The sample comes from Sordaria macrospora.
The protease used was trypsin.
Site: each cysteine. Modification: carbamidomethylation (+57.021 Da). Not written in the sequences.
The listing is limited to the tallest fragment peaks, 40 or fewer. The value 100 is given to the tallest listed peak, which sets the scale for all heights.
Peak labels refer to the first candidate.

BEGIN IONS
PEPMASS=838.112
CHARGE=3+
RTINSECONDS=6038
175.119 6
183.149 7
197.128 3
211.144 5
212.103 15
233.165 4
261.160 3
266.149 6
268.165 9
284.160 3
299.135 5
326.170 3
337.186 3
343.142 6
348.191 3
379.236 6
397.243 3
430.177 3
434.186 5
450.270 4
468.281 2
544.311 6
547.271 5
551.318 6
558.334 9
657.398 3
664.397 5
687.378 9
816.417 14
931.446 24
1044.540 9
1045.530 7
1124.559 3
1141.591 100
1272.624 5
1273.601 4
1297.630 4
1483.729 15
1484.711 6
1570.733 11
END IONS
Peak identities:
| m/z | ion |
|---|---|
| 175.12 | y1 |
| 183.15 | internal LP-CO |
| 197.13 | internal PV |
| 211.14 | internal LP |
| 212.10 | internal PN |
| 233.17 | internal IF-CO |
| 261.16 | internal IF |
| 266.15 | internal PVS-H2O |
| 268.17 | b3-H2O |
| 284.16 | internal PVS |
| 299.14 | internal SPN |
| 326.17 | internal PLD |
| 343.14 | internal PNM |
| 348.19 | internal SIF |
| 397.24 | internal LPVS |
| 430.18 | internal SPNM |
| 544.31 | internal PVSIF |
| 551.32 | b6-H2O |
| 558.33 | y5 |
| 657.40 | internal PVSIFI |
| 664.40 | b7-H2O |
| 687.38 | y6 |
| 816.42 | y7 |
| 931.45 | y8 |
| 1044.54 | y9 |
| 1124.56 | y10-NH3 |
| 1141.59 | y10 |
| 1272.62 | y11 |
| 1483.73 | y13 |
| 1570.73 | y14 |
Potential peptides:
- ATLPVSIFISPNMPLDEEGNLVR (prob. 90%)
Elemental formula: C112H182N28O35S
Theoretical neutral mass: 2511.3043 Da
Backbone bonds with an ion: 10 of 22
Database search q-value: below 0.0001
From protein: Arrestin C-terminal-like domain-containing protein (SMACR_06314, A0A8S9A227)
Location: 339-361
Species: Sordaria macrospora